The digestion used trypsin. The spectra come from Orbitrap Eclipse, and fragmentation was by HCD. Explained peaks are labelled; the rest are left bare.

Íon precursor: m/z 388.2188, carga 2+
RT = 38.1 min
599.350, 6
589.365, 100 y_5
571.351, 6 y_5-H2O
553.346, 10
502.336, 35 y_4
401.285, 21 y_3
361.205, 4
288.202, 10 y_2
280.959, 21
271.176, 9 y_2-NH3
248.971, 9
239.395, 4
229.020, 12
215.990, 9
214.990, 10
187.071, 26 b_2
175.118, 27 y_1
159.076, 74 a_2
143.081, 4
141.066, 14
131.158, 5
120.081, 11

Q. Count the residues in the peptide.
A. 7 residues long.

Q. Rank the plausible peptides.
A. DASTLIR (confidence 0.99)

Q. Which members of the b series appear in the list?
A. b2.

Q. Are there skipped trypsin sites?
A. It has none.

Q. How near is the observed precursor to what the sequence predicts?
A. The deviation from the calculated m/z of 388.2191 is -0.7 ppm.

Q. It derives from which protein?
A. Calcium/calmodulin-dependent protein kinase type 1D (CAMK1D, Q8IU85), residues 120 to 126.